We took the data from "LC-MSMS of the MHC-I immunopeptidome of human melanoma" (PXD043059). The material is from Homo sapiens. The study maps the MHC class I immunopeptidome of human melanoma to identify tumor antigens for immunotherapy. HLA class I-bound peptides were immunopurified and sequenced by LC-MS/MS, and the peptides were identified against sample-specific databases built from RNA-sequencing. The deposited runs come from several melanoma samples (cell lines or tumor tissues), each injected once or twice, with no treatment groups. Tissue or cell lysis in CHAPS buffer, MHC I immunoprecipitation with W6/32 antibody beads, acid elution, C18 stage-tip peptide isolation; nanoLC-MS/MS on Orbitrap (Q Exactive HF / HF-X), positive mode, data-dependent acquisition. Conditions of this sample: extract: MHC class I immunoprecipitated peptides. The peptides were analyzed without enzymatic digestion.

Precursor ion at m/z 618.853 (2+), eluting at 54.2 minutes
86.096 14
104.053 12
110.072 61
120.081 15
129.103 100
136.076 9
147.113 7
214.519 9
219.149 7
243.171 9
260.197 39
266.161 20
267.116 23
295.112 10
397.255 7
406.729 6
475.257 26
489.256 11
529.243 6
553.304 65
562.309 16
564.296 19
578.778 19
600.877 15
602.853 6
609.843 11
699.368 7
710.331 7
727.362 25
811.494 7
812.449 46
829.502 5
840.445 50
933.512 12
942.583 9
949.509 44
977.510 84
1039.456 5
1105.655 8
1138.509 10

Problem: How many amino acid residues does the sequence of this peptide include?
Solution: 9 residues long.

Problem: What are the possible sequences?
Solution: MYIRYIHKL
How sure: 99%
Other contenders: nothing close

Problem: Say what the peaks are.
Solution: 977.51 -> b7, 553.30 -> b8(2+), 110.07 -> imm(H), 840.45 -> b6, 812.45 -> a6, 949.51 -> a7, 260.20 -> y2, 727.36 -> b5, 267.12 -> a2, 266.16 -> internal-HK, 564.30 -> b4, 86.10 -> imm(L/I), 104.05 -> imm(M), 609.84 -> prec-H2O(2+), 489.26 -> b7(2+), 295.11 -> b2, 136.08 -> imm(Y), 942.58 -> y7, 243.17 -> y2-NH3, 1105.66 -> y8, 397.26 -> y3, 710.33 -> b5-NH3, 699.37 -> a5, 829.50 -> y6

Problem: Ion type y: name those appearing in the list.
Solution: y2, y3, y6, y7 and y8.